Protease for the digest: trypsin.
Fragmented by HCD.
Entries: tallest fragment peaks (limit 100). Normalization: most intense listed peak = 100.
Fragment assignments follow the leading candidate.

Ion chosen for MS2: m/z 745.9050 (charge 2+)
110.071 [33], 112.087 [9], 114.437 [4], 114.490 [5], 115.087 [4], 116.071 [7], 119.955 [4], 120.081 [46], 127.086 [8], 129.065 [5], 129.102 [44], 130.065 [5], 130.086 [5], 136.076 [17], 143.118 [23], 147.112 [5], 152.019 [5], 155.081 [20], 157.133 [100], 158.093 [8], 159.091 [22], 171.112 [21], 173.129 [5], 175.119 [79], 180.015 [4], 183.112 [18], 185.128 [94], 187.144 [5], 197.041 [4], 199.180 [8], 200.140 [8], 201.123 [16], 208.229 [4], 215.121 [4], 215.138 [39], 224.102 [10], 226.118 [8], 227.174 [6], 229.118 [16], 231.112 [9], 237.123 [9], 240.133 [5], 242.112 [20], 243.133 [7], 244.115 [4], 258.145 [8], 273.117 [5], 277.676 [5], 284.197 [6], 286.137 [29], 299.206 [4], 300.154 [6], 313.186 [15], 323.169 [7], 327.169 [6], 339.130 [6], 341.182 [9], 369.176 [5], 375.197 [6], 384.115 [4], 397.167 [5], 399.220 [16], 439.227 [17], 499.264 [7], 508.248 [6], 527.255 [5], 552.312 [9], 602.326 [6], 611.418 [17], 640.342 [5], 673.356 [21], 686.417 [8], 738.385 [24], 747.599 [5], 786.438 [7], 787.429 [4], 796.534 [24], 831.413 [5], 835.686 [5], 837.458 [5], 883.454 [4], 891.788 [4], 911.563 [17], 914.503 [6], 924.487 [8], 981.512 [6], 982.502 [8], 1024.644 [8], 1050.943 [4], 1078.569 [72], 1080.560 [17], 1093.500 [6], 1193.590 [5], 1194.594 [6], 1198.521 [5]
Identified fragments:
mz,ion
175.119,y1 +R
439.227,y3 +TY
552.312,y4 +I
738.385,y5 +W
837.458,y6 +V
924.487,y7 +S
981.512,y8 +G
1078.569,y9 +P
1193.590,y10 +D
185.128,b2 +LA
158.093,y1-NH3
157.133,a2
224.102,PGS-H2O internal
242.112,PGS internal
300.154,ALD internal
341.182,PGSV internal
640.342,PGSVWI internal
112.087,R-NH3 immonium
136.076,Y immonium
159.091,W immonium
1194.594,y10 13C
Ranking: {"LALDPGSVWITYR": 0.99}
PTMs: none; Precursor mass error: +1.7 ppm; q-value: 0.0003; Order not shown by the fragments: L1-A2, T11-Y12